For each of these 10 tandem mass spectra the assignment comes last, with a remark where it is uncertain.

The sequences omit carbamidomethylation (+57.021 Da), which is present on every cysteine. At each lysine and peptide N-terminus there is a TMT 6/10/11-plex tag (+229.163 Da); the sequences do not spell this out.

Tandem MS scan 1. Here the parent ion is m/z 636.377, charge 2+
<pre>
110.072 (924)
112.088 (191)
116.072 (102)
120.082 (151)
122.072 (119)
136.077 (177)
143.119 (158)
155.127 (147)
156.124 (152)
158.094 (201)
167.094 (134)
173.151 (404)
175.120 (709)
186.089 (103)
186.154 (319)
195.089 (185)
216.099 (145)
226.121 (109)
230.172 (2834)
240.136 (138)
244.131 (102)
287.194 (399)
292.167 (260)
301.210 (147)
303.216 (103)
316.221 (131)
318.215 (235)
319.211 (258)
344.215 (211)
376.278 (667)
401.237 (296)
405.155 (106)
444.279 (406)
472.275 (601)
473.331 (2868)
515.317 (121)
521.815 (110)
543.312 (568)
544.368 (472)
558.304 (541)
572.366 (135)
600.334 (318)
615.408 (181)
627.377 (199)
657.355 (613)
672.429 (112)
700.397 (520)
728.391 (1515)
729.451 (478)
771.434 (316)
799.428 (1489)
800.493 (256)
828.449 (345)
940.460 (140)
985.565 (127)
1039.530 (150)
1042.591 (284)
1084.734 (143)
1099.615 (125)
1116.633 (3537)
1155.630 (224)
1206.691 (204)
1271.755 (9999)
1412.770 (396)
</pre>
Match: GGGAAGGAAPK
Probability correct: 99%
Matched intensity: 69%
Cleavage: one end was not made by the enzyme
Residues the ladder does not order: none
Assigned peaks:
y1: 376.28
y2: 473.33
y3: 544.37
y4: 615.41
y5: 672.43
y6: 729.45
y7: 800.49
y10: 985.57
b1: 287.19
b2: 344.22
b3: 401.24
b4: 472.28
b5: 543.31
b6: 600.33
b7: 657.36
b8: 728.39
b9: 799.43
a2: 316.22
a4: 444.28
a5: 515.32
a8: 700.40
a9: 771.43
parent-18(2+): 627.38
parent: 1271.76
int. GGA: 186.09
int. AAP: 240.14
whole tag: 230.17

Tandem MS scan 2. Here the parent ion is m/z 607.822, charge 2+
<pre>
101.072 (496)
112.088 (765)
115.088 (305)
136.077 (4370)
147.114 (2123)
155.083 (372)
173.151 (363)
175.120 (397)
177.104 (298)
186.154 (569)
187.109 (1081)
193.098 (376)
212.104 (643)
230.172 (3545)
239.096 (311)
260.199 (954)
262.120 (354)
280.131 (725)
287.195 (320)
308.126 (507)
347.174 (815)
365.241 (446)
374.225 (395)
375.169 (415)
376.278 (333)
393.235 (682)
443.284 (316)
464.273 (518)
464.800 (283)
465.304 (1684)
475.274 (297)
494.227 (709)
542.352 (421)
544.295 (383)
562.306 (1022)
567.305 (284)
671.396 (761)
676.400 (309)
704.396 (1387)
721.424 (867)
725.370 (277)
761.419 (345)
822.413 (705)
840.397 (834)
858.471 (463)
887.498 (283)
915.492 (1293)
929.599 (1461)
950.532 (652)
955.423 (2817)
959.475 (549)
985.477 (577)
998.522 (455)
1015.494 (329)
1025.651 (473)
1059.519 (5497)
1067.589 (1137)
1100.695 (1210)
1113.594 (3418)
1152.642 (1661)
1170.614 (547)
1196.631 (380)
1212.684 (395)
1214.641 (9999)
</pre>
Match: YATRPGGYT
Probability correct: 35%
Assigned peaks:
y5: 494.23
y8: 822.41
b1: 393.24
b2: 464.27
b4: 721.42
b4-17: 704.40
b6-17: 858.47
b7-17: 915.49
a1: 365.24
parent: 1214.64
immonium R-17: 112.09
immonium Y: 136.08
whole tag: 230.17

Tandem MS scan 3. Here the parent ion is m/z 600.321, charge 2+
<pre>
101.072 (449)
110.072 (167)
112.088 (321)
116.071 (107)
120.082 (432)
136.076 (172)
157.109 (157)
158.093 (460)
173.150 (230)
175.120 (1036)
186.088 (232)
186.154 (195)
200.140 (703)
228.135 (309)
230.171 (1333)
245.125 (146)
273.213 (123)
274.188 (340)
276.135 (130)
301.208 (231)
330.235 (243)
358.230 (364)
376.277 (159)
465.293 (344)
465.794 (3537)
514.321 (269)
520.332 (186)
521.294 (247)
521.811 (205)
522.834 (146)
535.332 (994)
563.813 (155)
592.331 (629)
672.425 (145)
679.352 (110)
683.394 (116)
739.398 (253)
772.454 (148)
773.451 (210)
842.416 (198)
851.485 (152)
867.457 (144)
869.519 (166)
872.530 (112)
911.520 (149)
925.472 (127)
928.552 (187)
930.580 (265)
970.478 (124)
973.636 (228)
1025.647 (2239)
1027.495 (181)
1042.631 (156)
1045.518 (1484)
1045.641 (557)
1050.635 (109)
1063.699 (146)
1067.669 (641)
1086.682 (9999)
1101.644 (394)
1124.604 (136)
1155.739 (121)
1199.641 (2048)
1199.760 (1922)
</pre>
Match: QYAFQASR
Probability correct: 85%
Matched intensity: 23%
Cleavage: one end was not made by the enzyme
Residues the ladder does not order: A6-S7
Assigned peaks:
y1: 175.12
y6: 679.35
y7: 842.42
b1: 358.23
b2: 521.29
b3: 592.33
b4: 739.40
b5: 867.46
y1-18: 157.11
y1-17: 158.09
y2-17: 245.13
a1: 330.24
parent: 1199.64
immonium Q: 101.07
immonium R-17: 112.09
immonium F: 120.08
immonium Y: 136.08
whole tag: 230.17

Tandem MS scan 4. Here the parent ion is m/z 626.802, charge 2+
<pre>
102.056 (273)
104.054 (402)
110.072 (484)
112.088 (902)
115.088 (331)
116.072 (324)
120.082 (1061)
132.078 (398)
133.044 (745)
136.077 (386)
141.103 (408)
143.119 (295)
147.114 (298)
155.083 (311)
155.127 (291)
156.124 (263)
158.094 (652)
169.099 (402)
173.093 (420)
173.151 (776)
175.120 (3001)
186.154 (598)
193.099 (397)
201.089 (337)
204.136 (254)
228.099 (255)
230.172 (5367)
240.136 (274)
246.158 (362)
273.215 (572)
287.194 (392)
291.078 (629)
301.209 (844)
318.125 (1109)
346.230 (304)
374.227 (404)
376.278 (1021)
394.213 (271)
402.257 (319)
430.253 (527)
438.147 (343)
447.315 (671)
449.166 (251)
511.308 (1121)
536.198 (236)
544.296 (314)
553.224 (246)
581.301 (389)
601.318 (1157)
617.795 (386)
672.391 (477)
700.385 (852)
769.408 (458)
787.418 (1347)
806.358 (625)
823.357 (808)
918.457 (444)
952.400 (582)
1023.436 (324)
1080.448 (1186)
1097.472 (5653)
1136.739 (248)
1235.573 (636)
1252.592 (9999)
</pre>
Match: AENGVSMCR
Probability correct: 99%
Matched intensity: 40%
Cleavage: one end was not made by the enzyme
Residues the ladder does not order: none
Assigned peaks:
y1: 175.12
y4: 553.22
y7: 823.36
y8: 952.40
b1: 301.21
b2: 430.25
b3: 544.30
b4: 601.32
b5: 700.39
b6: 787.42
b7: 918.46
y1-17: 158.09
y2-17: 318.13
y3-17: 449.17
y4-17: 536.20
b6-18: 769.41
a1: 273.22
a2: 402.26
a5: 672.39
parent-18(2+): 617.80
immonium E: 102.06
immonium M: 104.05
immonium R-17: 112.09
immonium C(cam): 133.04
whole tag: 230.17

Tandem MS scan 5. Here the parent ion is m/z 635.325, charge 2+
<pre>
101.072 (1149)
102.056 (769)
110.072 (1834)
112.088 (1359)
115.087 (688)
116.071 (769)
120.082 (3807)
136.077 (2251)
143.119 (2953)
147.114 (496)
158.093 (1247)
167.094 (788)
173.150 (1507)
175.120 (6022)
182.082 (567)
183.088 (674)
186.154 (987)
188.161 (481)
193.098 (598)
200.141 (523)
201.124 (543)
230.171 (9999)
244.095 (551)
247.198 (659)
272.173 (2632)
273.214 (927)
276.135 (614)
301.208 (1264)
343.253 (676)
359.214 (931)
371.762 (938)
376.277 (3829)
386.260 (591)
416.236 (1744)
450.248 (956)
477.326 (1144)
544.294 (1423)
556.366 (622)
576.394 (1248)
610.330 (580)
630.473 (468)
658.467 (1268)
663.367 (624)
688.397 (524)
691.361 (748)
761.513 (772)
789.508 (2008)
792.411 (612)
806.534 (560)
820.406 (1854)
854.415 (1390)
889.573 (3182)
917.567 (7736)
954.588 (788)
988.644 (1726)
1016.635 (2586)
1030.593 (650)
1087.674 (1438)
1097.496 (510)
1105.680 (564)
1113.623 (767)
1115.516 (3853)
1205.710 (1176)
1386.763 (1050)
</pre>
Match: ADQFEFQR
Probability correct: 98%
Matched intensity: 37%
Cleavage: one end was not made by the enzyme
Residues the ladder does not order: F6-Q7
Assigned peaks:
y1: 175.12
y3: 450.25
y6: 854.42
b1: 301.21
b2: 416.24
b3: 544.29
b4: 691.36
b5: 820.41
y1-17: 158.09
a1: 273.21
a4: 663.37
a5: 792.41
immonium Q: 101.07
immonium E: 102.06
immonium R-17: 112.09
immonium F: 120.08
whole tag: 230.17

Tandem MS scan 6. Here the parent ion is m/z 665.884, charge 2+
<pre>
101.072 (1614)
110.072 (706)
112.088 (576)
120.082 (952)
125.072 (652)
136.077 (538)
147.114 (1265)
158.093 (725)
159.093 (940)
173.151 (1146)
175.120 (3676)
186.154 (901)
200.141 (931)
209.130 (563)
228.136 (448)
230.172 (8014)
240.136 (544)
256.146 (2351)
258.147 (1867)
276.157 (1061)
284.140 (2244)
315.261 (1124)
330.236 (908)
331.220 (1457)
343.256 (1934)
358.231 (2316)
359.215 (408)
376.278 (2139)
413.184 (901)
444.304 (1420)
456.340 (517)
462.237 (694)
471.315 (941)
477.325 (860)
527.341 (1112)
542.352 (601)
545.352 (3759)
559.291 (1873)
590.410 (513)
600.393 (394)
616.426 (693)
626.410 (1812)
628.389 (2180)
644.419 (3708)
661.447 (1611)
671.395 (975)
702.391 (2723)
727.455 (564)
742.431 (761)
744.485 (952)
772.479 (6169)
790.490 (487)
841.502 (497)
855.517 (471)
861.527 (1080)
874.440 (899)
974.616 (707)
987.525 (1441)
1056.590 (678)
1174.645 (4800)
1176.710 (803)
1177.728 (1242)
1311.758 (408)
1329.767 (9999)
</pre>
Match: LLGDVGGTNVR selected as M+1
Probability correct: 90%
Matched intensity: 36%
Residues the ladder does not order: G3-D4, T8-N9
Assigned peaks:
y1: 175.12
y7: 702.39
y9: 874.44
y10: 987.53
b1: 343.26
b2: 456.34
b4: 628.39
b5: 727.46
b7: 841.50
b9: 1056.59
y1-17: 158.09
a1: 315.26
a4: 600.39
parent: 1329.77
immonium R-17: 112.09
whole tag: 230.17

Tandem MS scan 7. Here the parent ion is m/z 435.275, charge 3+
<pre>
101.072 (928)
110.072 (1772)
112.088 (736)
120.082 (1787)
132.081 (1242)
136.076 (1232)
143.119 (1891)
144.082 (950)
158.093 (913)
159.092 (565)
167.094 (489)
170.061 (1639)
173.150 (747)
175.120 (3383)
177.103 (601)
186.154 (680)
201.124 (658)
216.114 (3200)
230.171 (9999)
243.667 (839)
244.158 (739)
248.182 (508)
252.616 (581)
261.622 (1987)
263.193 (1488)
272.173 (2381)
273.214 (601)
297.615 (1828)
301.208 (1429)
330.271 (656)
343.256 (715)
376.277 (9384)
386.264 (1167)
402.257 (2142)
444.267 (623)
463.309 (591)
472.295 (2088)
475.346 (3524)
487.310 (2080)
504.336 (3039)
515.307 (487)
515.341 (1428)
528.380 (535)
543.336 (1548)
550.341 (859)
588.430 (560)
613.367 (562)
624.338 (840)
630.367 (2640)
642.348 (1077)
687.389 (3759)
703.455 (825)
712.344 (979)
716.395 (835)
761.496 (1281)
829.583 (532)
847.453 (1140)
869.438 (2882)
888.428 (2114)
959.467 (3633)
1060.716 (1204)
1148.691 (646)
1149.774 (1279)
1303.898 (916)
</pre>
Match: IEALPSSK selected as M+1
Probability correct: 90%
Next best: ATLDGLQK - 5%
Another sequence also explains some of the peaks.
Matched intensity: 28%
Residues the ladder does not order: L4-P5
Assigned peaks for the leading candidate:
y1: 376.28
y2: 463.31
y3: 550.34
b1: 343.26
b2: 472.30
b3: 543.34
y4-17: 630.37
a3: 515.34
whole tag: 230.17

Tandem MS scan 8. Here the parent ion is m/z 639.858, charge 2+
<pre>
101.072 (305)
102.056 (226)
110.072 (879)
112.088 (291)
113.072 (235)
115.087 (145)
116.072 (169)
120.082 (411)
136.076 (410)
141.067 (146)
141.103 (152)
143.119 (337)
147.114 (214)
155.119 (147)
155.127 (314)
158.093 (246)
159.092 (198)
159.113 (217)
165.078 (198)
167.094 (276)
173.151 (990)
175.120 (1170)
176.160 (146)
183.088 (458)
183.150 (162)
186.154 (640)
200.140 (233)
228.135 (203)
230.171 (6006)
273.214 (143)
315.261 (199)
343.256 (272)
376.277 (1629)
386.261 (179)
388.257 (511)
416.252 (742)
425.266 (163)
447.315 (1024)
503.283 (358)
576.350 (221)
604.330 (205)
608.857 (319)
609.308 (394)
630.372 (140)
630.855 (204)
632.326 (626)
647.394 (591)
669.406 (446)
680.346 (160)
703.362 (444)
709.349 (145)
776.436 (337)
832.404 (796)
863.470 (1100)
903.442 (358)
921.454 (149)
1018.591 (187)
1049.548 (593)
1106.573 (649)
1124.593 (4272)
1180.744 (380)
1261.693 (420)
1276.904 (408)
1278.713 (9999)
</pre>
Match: WSEAEAK
Probability correct: 99%
Matched intensity: 58%
Cleavage: one end was not made by the enzyme
Residues the ladder does not order: none
Assigned peaks:
y1: 376.28
y2: 447.32
y4: 647.39
y5: 776.44
y6: 863.47
b1: 416.25
b2: 503.28
b3: 632.33
b4: 703.36
b5: 832.40
b6: 903.44
y4-17: 630.37
a1: 388.26
a3: 604.33
parent-18(2+): 630.86
parent: 1278.71
immonium E: 102.06
immonium W: 159.09
whole tag: 230.17

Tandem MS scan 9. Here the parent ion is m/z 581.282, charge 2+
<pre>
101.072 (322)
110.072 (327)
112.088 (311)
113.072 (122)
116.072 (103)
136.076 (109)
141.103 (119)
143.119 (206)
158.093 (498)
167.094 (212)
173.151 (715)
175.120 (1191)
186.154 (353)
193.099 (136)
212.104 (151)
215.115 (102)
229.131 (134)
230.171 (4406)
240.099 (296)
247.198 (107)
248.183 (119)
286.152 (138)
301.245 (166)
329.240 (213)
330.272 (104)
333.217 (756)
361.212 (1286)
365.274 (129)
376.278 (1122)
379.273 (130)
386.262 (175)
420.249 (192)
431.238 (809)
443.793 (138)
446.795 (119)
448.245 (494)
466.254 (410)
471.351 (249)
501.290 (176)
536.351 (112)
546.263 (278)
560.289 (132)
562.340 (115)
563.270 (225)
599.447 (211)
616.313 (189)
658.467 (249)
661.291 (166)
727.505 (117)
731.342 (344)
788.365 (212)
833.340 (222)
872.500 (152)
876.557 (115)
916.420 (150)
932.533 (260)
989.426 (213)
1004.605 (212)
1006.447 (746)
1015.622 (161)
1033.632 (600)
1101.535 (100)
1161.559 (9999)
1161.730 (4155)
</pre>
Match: VGDDDGAGAR
Probability correct: 90%
Matched intensity: 27%
Residues the ladder does not order: A7-G8
Assigned peaks:
y1: 175.12
y5: 431.24
y6: 546.26
y7: 661.29
y9: 833.34
b1: 329.24
b2: 386.26
b3: 501.29
b4: 616.31
b5: 731.34
b6: 788.37
b8: 916.42
y1-17: 158.09
y2-17: 229.13
y3-17: 286.15
a1: 301.25
immonium R-17: 112.09
whole tag: 230.17

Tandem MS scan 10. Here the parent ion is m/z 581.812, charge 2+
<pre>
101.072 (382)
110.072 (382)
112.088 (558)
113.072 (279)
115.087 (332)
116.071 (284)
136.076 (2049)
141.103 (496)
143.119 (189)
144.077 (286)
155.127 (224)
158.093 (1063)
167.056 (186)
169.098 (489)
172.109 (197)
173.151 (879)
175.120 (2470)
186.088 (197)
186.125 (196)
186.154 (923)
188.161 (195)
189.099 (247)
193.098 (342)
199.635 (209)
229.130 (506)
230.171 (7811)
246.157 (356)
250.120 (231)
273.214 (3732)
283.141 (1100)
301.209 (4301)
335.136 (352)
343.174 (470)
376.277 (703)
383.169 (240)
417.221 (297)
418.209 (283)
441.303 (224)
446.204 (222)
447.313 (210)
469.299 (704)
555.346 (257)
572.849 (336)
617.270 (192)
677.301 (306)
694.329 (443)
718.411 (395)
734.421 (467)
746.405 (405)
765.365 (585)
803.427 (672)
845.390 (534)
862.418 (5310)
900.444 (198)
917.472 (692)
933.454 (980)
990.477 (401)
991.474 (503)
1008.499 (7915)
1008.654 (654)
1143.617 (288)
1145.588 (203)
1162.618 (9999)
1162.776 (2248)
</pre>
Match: APANYGNAR
Probability correct: 99%
Matched intensity: 67%
Cleavage: one end was not made by the enzyme
Residues the ladder does not order: N4-Y5
Assigned peaks:
y1: 175.12
y2: 246.16
y4: 417.22
y6: 694.33
y7: 765.37
y8: 862.42
b1: 301.21
b3: 469.30
b5: 746.41
b6: 803.43
b7: 917.47
y1-17: 158.09
y2-17: 229.13
y3-17: 343.17
y6-17: 677.30
y8-17: 845.39
b7-17: 900.44
a1: 273.21
a3: 441.30
a5: 718.41
parent: 1162.62
int. PAN: 283.14
int. NYG: 335.14
int. PANY: 446.20
int. PANYGN: 617.27
immonium R-17: 112.09
immonium Y: 136.08
whole tag: 230.17

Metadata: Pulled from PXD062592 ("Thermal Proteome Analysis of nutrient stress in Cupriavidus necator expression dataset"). The origin of the sample is Cupriavidus necator H16. Proteins were cut into peptides with trypsin. The experiment used Q Exactive as its mass spectrometer. Note that fragments of known charge are reported as if singly charged.